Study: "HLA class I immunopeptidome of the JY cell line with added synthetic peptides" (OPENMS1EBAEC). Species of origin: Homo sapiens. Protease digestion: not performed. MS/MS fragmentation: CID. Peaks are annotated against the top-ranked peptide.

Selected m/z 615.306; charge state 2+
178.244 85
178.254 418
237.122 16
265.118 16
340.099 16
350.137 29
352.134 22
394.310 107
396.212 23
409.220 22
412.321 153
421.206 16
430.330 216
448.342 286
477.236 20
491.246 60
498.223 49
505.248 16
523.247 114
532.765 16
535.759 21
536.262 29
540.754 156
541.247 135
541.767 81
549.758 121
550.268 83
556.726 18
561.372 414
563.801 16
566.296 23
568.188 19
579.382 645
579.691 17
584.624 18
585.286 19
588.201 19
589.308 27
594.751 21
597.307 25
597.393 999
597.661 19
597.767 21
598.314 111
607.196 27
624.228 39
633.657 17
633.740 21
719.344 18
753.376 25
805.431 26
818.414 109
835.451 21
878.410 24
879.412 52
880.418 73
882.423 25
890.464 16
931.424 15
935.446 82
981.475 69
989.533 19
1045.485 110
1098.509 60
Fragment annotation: 396.212 y3 +TYL | 753.376 y6 +KDN | 882.423 y7 +E | 1045.485 y8 +Y | 523.247 y8++ | 477.236 b4 | 935.446 b8 | 1098.509 b9 +Y | 549.758 b9++ | 540.754 b9-H2O++ | 541.247 b9-NH3++
Sequence: ALYEKDNTYL
Conf.: near certain, 99%
Formula: C56H84N12O19; Calculated monoisotopic mass: 1228.5976 Da; Matched intensity: 16%; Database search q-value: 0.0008; Protein match: CDK5 regulatory subunit-associated protein 3 (CDK5RAP3, Q96JB5); Protein positions: 102-111; Precursor neutral mass: 1228.597 Da; Order not shown by the fragments: A1-L2, K5-N7